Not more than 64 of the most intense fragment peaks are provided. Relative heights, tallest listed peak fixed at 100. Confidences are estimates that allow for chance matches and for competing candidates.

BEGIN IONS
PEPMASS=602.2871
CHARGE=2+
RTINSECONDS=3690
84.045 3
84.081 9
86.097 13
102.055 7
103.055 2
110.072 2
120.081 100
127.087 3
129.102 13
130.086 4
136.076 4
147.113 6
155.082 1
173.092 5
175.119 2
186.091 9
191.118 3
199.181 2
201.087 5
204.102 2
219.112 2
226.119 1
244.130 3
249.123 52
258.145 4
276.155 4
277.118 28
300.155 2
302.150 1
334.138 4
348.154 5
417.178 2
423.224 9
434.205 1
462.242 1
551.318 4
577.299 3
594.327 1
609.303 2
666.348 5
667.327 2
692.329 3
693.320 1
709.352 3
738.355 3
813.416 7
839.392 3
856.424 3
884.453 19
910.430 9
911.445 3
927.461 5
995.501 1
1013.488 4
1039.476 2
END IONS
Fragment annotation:
147.113,y1
276.155,y2
423.224,y3
594.327,y4
709.352,y5
856.424,y6
927.461,y7
277.118,b2
348.154,b3
129.102,y1-H2O
130.086,y1-NH3
258.145,y2-H2O
577.299,y4-NH3
692.329,y5-NH3
839.392,y6-NH3
910.430,y7-NH3
1039.476,y8-NH3
249.123,a2
173.092,EA-CO internal
191.118,AF-CO internal
201.087,EA internal
219.112,AF internal
334.138,AFD internal
434.205,FDK[Carbamyl] internal
84.045,imm E-H2O
84.081,imm K-NH3
102.055,imm E
120.081,imm F
Peptide call: FEAFDK[Carbamyl]FEK
ID confidence: 90%
Mods: carbamylation on K6; Monoisotopic mass: 1202.5608 Da; Share of listed intensity explained: 74%; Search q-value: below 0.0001; Species: Dreissena polymorpha; Neutral mass: 1202.560 Da; Residues the ladder does not order: F1-E2

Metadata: The sample was taken from Dreissena polymorpha. The enzyme used for digestion was trypsin. These spectra were measured on Q Exactive HF.